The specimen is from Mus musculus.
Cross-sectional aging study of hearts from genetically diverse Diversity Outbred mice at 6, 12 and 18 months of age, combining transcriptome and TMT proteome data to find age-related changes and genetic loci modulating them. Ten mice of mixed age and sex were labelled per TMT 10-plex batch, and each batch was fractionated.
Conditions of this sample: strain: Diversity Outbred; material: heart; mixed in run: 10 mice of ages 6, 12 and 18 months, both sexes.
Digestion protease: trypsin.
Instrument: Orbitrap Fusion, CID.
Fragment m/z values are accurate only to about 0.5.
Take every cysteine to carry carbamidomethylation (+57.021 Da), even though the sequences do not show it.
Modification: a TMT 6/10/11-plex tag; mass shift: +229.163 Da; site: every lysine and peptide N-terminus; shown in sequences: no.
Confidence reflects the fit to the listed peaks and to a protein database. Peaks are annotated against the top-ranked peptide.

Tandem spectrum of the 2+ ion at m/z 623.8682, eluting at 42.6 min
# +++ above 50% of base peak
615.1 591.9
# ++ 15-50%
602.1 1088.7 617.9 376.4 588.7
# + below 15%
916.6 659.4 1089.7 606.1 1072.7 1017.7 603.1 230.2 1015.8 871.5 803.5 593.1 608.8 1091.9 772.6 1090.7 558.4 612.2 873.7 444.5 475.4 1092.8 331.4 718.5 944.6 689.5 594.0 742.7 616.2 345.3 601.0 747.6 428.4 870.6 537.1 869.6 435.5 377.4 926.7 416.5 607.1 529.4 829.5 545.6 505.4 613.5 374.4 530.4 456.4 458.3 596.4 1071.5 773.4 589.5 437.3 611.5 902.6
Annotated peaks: 374.4 [y4+]; 475.4 [y5+ +T]; 689.5 [y7+ +TI]; 345.3 [y7++]; 803.5 [y8+ +N]; 916.6 [y9+ +L]; 331.4 [b1+ +T]; 444.5 [b2+ +L]; 558.4 [b3+ +N]; 659.4 [b4+ +T]; 772.6 [b5+ +I]; 873.7 [b6+ +T]; 944.6 [b7+ +A]; 1015.8 [b8+ +A]; 1072.7 [b9+ +G]; 458.3 [y5-NH3+]; 416.5 [a2+]; 615.1 [precursor-H2O++]; 773.4 [b5+ iso1]
Assignment: TLNTITAAGR
Estimated confidence: 99%
Could also be: none close
Monoisotopic mass: 1245.7244 Da
Intensity explained: 36%
Backbone bonds with an ion: 9 of 9
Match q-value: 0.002
Neutral mass: 1245.722 Da
Termini: one end was not made by the enzyme
Order not shown by the fragments: none